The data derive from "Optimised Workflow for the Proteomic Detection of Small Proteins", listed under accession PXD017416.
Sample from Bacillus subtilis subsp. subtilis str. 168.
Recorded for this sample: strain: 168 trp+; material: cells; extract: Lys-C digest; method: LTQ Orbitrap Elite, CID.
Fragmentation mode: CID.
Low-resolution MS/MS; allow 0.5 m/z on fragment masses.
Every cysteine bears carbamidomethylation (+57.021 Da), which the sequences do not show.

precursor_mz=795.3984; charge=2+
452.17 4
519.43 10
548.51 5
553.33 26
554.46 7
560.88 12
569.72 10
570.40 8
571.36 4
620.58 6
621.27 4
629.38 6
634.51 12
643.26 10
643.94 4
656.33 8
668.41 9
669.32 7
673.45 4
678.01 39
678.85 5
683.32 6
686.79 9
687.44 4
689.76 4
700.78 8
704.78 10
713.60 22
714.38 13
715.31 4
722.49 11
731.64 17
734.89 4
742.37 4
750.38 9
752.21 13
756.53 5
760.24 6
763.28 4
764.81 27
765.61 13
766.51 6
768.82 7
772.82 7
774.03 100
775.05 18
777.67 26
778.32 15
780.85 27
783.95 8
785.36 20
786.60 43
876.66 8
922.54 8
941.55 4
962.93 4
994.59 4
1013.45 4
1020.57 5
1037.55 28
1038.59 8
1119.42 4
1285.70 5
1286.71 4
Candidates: {"[Carbamyl]-GIRCALAHDTFSAK": "60%"}
Observed mass: 1588.782 Da
Fragment matches: 452.17 [y4], 519.43 [b9^2], 553.33 [y5], 554.46 [y5 iso1], 668.41 [y6], 678.01 [b12-18^2], 722.49 [b13^2], 785.36 [b7], 786.60 [prec-18^2], 876.66 [y8], 922.54 [b8], 1020.57 [b9-17], 1037.55 [b9], 1038.59 [b9 iso1], 1285.70 [b11], 1286.71 [b11 iso1]